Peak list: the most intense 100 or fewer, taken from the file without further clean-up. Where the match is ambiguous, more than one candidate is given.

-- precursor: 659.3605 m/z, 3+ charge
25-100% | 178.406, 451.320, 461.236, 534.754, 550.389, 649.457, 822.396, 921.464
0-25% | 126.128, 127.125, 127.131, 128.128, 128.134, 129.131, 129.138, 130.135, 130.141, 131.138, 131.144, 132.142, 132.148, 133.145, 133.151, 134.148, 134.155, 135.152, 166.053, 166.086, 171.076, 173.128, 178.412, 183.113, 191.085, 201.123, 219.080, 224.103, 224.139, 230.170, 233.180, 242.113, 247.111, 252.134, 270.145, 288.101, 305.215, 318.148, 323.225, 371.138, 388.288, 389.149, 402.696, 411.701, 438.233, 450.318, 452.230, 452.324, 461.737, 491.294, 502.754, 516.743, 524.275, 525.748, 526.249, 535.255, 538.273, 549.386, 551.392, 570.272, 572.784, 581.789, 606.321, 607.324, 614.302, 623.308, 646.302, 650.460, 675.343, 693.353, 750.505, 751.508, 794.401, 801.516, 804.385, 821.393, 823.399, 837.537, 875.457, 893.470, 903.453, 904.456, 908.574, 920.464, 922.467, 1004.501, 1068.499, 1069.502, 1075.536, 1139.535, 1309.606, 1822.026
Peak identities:
| m/z | ion |
|---|---|
| 126.128 | tag reporter |
| 127.125 | tag reporter |
| 127.131 | tag reporter |
| 128.128 | tag reporter |
| 128.134 | tag reporter |
| 129.131 | tag reporter |
| 129.138 | tag reporter |
| 130.135 | tag reporter |
| 130.141 | tag reporter |
| 131.138 | tag reporter |
| 131.144 | tag reporter |
| 132.142 | tag reporter |
| 132.148 | tag reporter |
| 133.145 | tag reporter |
| 133.151 | tag reporter |
| 134.148 | tag reporter |
| 134.155 | tag reporter |
| 135.152 | tag reporter |
| 173.128 | int. TV-CO |
| 183.113 | int. TV-H2O |
| 191.085 | int. M[Oxidation]A-CO |
| 201.123 | int. TV |
| 219.080 | int. M[Oxidation]A |
| 247.111 | int. VM[Oxidation] |
| 305.215 | cleaved tag |
| 318.148 | int. VM[Oxidation]A |
| 451.320 | y(1) |
| 452.324 | y(1) M+1 |
| 491.294 | b(1) |
| 550.389 | y(2) |
| 551.392 | y(2) M+1 |
| 606.321 | b(2) |
| 607.324 | b(2) M+1 |
| 649.457 | y(3) |
| 650.460 | y(3) M+1 |
| 675.343 | b(3)-H2O |
| 693.353 | b(3) |
| 750.505 | y(4) |
| 751.508 | y(4) M+1 |
| 794.401 | a(4) |
| 804.385 | b(4)-H2O |
| 822.396 | b(4) |
| 823.399 | b(4) M+1 |
| 837.537 | y(5) |
| 893.470 | a(5) |
| 903.453 | b(5)-H2O |
| 904.456 | b(5)-H2O M+1 |
| 908.574 | y(6) |
| 921.464 | b(5) |
| 922.467 | b(5) M+1 |
| 1004.501 | b(6)-CH4SO |
| 1068.499 | b(6) |
| 1069.502 | b(6) M+1 |
| 1075.536 | b(7)-CH4SO |
| 1139.535 | b(7) |
| 1309.606 | b(9)-H2O |
Ranked matches: {"[TMTpro]-WDSEVM[Oxidation]ASTVVK[TMTpro]": "99%"}
PTMs: a TMTpro tag on the N-terminus, oxidation on M6 and a TMTpro tag on K12
Formula: C75[13C]14H144N16[15N]4O27S
Calculated mass: 1975.0582 Da
Precursor error: +0.8 ppm
Explained intensity: 74%
From protein: NAD(P)H-hydrate epimerase (NAXE, Q8NCW5)
Position in protein: 47-58

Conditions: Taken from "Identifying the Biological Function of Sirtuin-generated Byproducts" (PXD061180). The sample was obtained from Homo sapiens. The sample: strain: HCT116; material: cell lysate; extract: soluble fraction after 48-58 °C heat gradient; multiplexed treatments: water control, O-acetyl-ADP-ribose, ADP-ribose, nicotinamide, NAD, AMP (1 mM each). Digested with trypsin. Spectra from Orbitrap Fusion Lumos, fragmentation method HCD.